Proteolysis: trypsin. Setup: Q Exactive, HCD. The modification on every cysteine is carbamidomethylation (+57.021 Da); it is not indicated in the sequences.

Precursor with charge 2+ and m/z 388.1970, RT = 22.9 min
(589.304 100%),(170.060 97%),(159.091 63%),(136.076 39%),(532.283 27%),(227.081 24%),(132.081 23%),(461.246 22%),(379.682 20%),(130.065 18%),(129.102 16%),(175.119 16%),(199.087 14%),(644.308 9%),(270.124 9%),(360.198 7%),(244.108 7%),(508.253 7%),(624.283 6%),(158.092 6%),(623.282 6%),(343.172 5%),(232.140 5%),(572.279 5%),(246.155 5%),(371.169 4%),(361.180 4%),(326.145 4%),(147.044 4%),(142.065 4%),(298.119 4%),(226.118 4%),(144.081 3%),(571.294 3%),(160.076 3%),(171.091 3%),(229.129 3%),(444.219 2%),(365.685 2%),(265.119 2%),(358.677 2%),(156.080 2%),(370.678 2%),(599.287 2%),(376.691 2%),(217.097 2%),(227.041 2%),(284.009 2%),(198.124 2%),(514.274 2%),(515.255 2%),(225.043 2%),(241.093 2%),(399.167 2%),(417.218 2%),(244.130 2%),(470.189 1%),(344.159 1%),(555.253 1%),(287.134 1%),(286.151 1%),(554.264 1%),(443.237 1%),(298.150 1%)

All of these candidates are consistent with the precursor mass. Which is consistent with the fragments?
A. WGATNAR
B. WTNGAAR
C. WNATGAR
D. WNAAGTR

A, that is, WGATNAR. For the b and y ions, the match counts are 7 for A, 3 for B, 3 for C and 2 for D.

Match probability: 99%
Annotation:
ion	m/z
y1-NH3	158.092
immonium W	159.091
y1	175.119
y2-NH3	229.129
b2	244.108
y2	246.155
y6-H2O++	286.151
internal-ATN	287.134
y3-NH3	343.172
y3	360.198
precursor-NH3++	379.682
y4-H2O	443.237
y4-NH3	444.219
y4	461.246
y5-H2O	514.274
y5-NH3	515.255
y5	532.283
y6-H2O	571.294
y6-NH3	572.279
y6	589.304